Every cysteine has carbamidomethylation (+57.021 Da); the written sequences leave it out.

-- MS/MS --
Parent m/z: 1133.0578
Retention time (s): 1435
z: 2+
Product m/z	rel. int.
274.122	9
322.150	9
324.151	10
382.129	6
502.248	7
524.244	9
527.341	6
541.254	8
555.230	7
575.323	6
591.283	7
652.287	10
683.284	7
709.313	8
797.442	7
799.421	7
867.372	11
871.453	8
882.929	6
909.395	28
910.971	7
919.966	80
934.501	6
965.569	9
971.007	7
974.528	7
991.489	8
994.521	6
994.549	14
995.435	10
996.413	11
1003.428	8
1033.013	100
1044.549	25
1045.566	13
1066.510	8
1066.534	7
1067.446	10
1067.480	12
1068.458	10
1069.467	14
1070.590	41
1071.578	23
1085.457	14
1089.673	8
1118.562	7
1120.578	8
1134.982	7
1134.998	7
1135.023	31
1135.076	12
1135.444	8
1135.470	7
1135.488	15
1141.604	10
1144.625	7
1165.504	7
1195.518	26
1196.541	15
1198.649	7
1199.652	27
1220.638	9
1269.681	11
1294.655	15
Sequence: AEPEPQEGASAGAPSPTLELASR
Confidence: 90%
Error: +4.0 ppm; Share of listed intensity explained: 42%; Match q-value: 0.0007; Source protein: BTB/POZ domain-containing protein KCTD12 (Kctd12, Q6WVG3); Position in protein: 164-186; Protein's organism: Mus musculus; Neutral mass: 2264.101 Da; Peptide ends: one end was not made by the enzyme
Assigned peaks:
1033.013 y21^2+
919.966 y19^2+
1070.590 y10
909.395 b9
1195.518 b13
1067.480 b11
996.413 b10
1269.681 y13
1141.604 y11
652.287 b6
524.244 b5
871.453 y18^2+
1198.649 y12
910.971 y19-H2O^2+
575.323 y5

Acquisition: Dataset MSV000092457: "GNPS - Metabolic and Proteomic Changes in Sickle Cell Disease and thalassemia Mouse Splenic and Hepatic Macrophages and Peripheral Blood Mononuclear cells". Sample organism: Mus musculus. The study asks how macrophage metabolism and proteome are reprogrammed in two mouse models of beta-globin disorders: Berkeley sickle cell mice (Berk-ss) and beta-thalassemia mice (Hbbth3/+). Both are compared with background C57BL6/J mice. Spleen macrophages, liver macrophages and peripheral blood mononuclear cells were profiled by metabolomics and proteomics. Conditions of this sample: material: spleen macrophages; health: beta-thalassemia; genotype: Hbbth3/+ (heterozygous beta1/beta2 globin deletion). The protease here was trypsin. For these measurements the instrument was timsTOF Pro 2.